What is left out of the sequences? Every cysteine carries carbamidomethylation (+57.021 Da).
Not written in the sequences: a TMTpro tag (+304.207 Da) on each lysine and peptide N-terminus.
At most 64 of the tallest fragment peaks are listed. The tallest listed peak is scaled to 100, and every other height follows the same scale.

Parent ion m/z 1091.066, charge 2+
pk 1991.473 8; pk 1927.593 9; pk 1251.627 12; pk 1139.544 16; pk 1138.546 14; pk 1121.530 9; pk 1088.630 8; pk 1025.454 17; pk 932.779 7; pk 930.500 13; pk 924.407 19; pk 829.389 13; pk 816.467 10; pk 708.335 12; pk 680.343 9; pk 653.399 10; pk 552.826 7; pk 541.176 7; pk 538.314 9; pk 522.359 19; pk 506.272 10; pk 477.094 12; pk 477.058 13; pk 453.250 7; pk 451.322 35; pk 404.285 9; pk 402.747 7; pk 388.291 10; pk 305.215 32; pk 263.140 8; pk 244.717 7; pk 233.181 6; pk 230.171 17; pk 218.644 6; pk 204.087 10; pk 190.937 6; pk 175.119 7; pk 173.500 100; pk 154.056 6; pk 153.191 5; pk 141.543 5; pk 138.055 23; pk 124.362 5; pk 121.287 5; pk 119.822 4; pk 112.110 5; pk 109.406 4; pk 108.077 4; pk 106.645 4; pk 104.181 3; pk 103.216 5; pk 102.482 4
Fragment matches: 451.322 -> y1, 522.359 -> y2, 653.399 -> y3, 816.467 -> y4, 930.500 -> y5, 708.335 -> b3, 924.407 -> b5, 1025.454 -> b6, 1138.546 -> b7, 1251.627 -> b8, 680.343 -> a3, 305.215 -> cleaved tag, 1139.544 -> b7 isotope
First choice: NCETDTLINYMAK - 99%
Monoisotopic mass: 2180.1103 Da
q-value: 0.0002
Order taken from the database: N1-E3, T4-D5

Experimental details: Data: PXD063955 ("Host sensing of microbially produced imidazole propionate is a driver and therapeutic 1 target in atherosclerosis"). organism=Mus musculus. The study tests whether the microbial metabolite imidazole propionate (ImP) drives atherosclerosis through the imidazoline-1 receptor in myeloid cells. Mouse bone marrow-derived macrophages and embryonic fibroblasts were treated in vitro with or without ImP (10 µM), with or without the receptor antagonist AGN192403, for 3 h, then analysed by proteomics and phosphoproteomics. For digestion, trypsin was used. Fragmentation: HCD; instrument: Orbitrap Fusion.